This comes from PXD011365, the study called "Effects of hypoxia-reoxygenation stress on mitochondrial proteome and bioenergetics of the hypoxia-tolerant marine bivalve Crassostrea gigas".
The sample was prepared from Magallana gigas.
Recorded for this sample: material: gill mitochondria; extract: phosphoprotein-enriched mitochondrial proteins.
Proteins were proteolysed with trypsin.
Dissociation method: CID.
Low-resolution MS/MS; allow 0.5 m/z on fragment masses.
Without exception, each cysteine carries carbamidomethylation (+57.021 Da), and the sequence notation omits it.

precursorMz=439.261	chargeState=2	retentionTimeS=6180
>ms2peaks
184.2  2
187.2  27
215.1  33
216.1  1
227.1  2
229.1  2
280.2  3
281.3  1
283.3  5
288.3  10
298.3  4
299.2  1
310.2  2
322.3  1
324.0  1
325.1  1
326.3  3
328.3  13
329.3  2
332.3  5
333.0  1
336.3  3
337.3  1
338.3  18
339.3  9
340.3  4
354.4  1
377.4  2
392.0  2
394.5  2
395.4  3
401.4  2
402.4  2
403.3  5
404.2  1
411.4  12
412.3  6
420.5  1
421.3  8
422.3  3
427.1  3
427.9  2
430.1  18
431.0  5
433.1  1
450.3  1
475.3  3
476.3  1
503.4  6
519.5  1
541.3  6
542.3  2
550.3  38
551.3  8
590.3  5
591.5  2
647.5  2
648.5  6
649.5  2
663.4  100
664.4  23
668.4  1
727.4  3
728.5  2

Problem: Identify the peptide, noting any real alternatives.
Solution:
#1 TLIFDLR (confident)

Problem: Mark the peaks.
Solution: 288.3 is y2, 403.3 is y3, 550.3 is y4, 663.4 is y5, 332.3 is y5(2+), 215.1 is b2, 328.3 is b3, 475.3 is b4, 590.3 is b5, 187.2 is a2, 430.1 is p-H2O(2+), 404.2 is y3 13C, 476.3 is b4 13C, 551.3 is y4 13C, 591.5 is b5 13C, 664.4 is y5 13C

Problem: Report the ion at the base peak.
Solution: The signal at m/z 663.4 corresponds to y5, namely the last 5 residues (IFDLR), charge 1+.

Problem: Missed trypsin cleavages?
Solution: None.

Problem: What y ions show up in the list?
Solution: y2, y3, y4 and y5.

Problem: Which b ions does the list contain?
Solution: b2, b3, b4 and b5.